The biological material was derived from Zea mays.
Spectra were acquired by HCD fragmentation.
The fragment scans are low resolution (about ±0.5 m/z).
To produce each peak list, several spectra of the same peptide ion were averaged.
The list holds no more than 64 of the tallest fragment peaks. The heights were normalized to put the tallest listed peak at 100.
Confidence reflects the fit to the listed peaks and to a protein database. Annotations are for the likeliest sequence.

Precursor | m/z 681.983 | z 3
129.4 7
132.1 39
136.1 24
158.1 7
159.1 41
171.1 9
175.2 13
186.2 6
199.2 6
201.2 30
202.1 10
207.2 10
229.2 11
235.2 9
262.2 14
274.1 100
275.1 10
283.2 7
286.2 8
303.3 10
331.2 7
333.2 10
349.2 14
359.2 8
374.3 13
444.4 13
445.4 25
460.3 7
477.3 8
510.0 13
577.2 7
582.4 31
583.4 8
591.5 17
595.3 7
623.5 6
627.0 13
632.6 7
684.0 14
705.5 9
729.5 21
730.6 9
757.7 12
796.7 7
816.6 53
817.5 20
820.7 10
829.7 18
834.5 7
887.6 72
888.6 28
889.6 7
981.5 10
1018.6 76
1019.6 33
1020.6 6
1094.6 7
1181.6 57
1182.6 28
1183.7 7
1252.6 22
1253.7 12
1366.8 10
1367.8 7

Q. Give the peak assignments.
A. 274.1 -> b3 | 1018.6 -> y10 | 887.6 -> y9 | 1181.6 -> y11 | 816.6 -> y8 | 159.1 -> b2 | 1019.6 -> y10 isotope | 582.4 -> y6 | 888.6 -> y9 isotope | 1182.6 -> y11 isotope | 445.4 -> y5 | 136.1 -> Y immonium | 1252.6 -> y12 | 729.5 -> y7 | 817.5 -> y8 isotope | 829.7 -> y16++ | 591.5 -> y11++ | 684.0 -> y13++ | 510.0 -> y10++ | 627.0 -> y12++ | 175.2 -> y1 | 444.4 -> b5 or y9++ | 374.3 -> y4 | 757.7 -> y14++ | 1253.7 -> y12 isotope | 229.2 -> y2-NH3 | 1366.8 -> y13 | 303.3 -> y3 | 820.7 -> y16-H2O++ | 730.6 -> y7 isotope | 583.4 -> y6 isotope | 286.2 -> y3-NH3 | 1367.8 -> y13 isotope | 158.1 -> y1-NH3

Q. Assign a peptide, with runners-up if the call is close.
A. SADLGSFNAYMASFHAAGAR
Posterior probability: 99%

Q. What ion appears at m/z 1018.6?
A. The ion y10 accounts for m/z 1018.6: the last 10 residues (MASFHAAGAR), charge 1+.

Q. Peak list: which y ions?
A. y1, y3, y4, y5, y6, y7, y8, y9, y10, y11, y12, y13, y14 and y16.

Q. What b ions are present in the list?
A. b2 and b3.

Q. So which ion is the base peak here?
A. The ion b3 gives the peak at m/z 274.1; it corresponds to the first 3 residues (SAD), charge 1+.